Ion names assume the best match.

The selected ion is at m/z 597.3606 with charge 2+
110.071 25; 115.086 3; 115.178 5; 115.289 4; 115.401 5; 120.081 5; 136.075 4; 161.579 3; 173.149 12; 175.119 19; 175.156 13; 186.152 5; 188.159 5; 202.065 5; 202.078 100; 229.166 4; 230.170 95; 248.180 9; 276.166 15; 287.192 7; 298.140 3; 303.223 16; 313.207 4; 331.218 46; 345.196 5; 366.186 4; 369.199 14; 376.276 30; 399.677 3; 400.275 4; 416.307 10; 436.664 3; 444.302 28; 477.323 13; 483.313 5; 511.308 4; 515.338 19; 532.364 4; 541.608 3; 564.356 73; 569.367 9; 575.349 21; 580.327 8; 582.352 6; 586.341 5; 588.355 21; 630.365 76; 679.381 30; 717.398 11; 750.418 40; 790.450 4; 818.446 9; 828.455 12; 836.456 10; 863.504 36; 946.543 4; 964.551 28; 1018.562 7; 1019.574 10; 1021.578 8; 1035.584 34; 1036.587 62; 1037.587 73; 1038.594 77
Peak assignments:
376.276 → y1 +K[TMT6plex]
477.323 → y2 +T
564.356 → y3 +S
679.381 → y4 +D
750.418 → y5 +A
863.504 → y6 +L
331.218 → b1 +[TMT6plex]-T
444.302 → b2 +L
515.338 → b3 +A
630.365 → b4 +D
717.398 → b5 +S
818.446 → b6 +T
303.223 → a1
416.307 → a2
790.450 → a6
588.355 → precursor-H2O 2+
230.170 → intact tag
First choice: [TMT6plex]-TLADSTK[TMT6plex]
Assignment confidence: firm, 99%
Modifications: a TMT 6/10/11-plex tag on the N-terminus and a TMT 6/10/11-plex tag on K7 | Precursor error: -0.2 ppm | Bonds covered: 6 of 6 | Order taken from the database: none

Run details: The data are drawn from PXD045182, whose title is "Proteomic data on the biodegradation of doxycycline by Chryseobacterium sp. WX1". Species sampled: Chryseobacterium sp. P567. The proteins had been digested by trypsin. Spectra from Orbitrap Exploris 480, fragmentation method HCD.